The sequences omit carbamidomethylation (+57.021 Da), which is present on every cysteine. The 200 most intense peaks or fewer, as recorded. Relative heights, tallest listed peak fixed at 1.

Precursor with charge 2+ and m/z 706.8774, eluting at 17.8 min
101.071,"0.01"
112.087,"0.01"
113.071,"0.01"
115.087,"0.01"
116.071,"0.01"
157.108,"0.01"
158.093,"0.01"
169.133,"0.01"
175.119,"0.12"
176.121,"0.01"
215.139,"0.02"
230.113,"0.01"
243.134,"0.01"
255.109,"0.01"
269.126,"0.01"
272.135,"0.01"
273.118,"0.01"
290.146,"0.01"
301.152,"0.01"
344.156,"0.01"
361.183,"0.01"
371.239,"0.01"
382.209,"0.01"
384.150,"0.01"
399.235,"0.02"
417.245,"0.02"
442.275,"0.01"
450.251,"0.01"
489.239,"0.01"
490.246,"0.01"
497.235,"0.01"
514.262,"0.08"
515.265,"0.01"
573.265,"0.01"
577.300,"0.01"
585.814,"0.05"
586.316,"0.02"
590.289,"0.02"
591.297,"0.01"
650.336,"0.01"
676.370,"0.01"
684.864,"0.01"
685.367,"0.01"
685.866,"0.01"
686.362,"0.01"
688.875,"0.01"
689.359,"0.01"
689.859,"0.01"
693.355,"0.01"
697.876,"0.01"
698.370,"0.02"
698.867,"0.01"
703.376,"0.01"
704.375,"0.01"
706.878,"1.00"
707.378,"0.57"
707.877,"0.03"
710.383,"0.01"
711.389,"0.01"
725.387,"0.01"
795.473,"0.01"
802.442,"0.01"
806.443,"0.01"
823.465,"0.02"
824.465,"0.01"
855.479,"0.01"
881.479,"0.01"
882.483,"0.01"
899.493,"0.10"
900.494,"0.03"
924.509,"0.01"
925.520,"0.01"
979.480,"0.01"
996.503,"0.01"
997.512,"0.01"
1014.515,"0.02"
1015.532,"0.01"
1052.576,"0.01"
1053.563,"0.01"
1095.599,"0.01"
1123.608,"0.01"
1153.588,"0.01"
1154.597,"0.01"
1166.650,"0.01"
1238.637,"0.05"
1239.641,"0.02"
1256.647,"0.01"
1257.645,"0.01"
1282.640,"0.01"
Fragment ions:
ion	m/z
y1 +R	175.119
y2 +D	290.146
y3 +A	361.183
y4 +Q	489.239
y5 +T	590.289
y6 +I	703.376
y7 +V	802.442
y8 +P	899.493
y8++	450.251
y9 +D	1014.515
y10++ +R	585.814
y11++ +E	650.336
b2 +LE	243.134
b3 +R	399.235
b4 +D	514.262
b6 +PV	710.383
b7 +I	823.465
b8 +T	924.509
b9 +Q	1052.576
b10 +A	1123.608
b11 +D	1238.637
y1-H2O	157.108
y1-NH3	158.093
y2-H2O	272.135
y2-NH3	273.118
y3-NH3	344.156
y5-NH3	573.265
y8-H2O	881.479
y9-H2O	996.503
y10-NH3	1153.588
y10-NH3++	577.300
y11-NH3	1282.640
b3-NH3	382.209
b4-NH3	497.235
b6-NH3	693.355
b7-NH3	806.443
a2	215.139
a3	371.239
a7	795.473
prec-H2O++	697.876
prec-NH3++	698.370
prec++	706.878
internal TQ	230.113
internal TQA	301.152
imm(Q)	101.071
imm(R-NH3)	112.087
y1 isotope	176.121
y4 isotope	490.246
b4 isotope	515.265
y10++ isotope	586.316
y5 isotope	591.297
prec-NH3++ isotope	698.867
y6 isotope	704.375
prec++ isotope	707.378
prec++ 2nd isotope	707.877
b6 isotope	711.389
b7 isotope	824.465
y8-H2O isotope	882.483
y8 isotope	900.494
b8 isotope	925.520
y9-H2O isotope	997.512
y10-NH3 isotope	1154.597
b11 isotope	1239.641
Best hit: LERDPVITQADR
P(correct): 99%
Runners-up: n/a
PTMs: none | Elemental formula: C59H101N19O21 | Protein: Soluble lytic murein transglycosylase SdpA (sdpA, A0A0H3C7P1) | Location: 426-437 | Precursor neutral mass: 1411.740 Da | Residues whose order the peaks leave open: none

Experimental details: Organism(s): Caulobacter vibrioides. Sample conditions: strain: NA1000 derivative; material: cells; extract: anti-FLAG co-immunoprecipitation after formaldehyde crosslinking. The peptides result from digestion with trypsin. Tandem mass spectra were obtained on Q Exactive Plus by means of HCD fragmentation.